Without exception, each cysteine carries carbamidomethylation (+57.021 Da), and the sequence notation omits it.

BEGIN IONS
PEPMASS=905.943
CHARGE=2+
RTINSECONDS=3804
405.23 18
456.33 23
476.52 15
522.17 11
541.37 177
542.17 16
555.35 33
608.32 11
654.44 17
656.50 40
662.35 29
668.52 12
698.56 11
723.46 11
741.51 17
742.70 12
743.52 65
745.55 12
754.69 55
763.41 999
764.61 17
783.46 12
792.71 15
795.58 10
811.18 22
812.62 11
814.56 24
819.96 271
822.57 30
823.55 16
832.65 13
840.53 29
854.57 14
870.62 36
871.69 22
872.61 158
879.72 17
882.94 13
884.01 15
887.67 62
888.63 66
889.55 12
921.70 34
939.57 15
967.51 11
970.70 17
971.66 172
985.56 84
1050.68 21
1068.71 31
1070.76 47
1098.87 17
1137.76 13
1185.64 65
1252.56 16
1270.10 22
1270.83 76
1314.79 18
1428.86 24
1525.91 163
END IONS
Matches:
1. ATLPNEDVVESDPSTTK[+8.0142] (0.99)
Monoisotopic mass: 1809.8724 Da
Matched intensity: 76%
Bonds covered: 11 of 16
Protein match: Small ribosomal subunit protein bS1 (rpsA, Q99U14)
Residues: 349-365
Taxon: Staphylococcus aureus
Neutral mass: 1809.871 Da
Residues the ladder does not order: N5-E6, P13-K17
Explained peaks: [(763.41, "y14 2+"), (819.96, "y15 2+"), (541.37, "y5"), (971.66, "y9"), (1525.91, "y14"), (872.61, "y8"), (1270.83, "b12"), (743.52, "y7"), (1185.64, "y11"), (754.69, "y14-H2O 2+"), (1070.76, "y10"), (656.50, "y6"), (870.62, "y16 2+"), (921.70, "b9-H2O"), (1068.71, "b10"), (822.57, "b8-H2O"), (840.53, "b8"), (1428.86, "y13"), (811.18, "y15-H2O 2+"), (1050.68, "b10-H2O")]

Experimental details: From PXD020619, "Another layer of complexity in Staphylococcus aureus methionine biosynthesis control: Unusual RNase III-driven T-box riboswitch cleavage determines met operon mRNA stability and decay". The sample was taken from Staphylococcus aureus subsp. aureus str. Newman. Enzymatic digestion was performed using trypsin. Fragmentation = CID. Fragment m/z values are accurate only to about 0.5.